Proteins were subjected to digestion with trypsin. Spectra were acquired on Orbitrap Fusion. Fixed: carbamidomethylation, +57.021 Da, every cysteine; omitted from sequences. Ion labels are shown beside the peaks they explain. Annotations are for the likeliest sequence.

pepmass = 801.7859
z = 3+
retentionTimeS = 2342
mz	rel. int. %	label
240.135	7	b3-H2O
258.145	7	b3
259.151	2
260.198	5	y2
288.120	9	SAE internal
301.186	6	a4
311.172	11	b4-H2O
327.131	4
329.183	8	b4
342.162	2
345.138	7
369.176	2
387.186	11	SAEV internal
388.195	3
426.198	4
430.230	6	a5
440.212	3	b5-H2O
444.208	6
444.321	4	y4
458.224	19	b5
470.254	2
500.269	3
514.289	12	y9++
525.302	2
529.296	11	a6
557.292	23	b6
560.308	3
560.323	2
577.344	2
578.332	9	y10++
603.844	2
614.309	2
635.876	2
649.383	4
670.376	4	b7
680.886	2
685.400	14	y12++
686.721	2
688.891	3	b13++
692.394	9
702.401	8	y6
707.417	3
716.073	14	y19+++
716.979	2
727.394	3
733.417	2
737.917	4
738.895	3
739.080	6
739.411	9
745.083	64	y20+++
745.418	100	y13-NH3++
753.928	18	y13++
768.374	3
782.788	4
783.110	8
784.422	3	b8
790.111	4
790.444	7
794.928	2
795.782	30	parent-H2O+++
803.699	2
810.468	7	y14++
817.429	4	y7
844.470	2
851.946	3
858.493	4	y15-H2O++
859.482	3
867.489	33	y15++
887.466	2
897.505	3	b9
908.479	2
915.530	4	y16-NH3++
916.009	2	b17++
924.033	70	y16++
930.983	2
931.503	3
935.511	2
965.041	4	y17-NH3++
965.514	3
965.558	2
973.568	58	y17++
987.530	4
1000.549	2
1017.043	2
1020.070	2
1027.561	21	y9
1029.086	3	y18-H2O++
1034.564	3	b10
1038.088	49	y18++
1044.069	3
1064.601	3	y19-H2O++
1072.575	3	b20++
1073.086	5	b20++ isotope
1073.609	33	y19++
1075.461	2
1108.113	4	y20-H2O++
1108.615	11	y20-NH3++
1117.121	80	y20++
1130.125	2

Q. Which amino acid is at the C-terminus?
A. K = lysine.

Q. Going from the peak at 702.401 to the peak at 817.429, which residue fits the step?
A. Peak-to-peak difference 115.028; matches aspartate (D), residue mass 115.027.

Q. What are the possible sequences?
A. GISAEVINIHTIKPLDEEAILK
Match probability: 0.99
Other possibilities: nothing close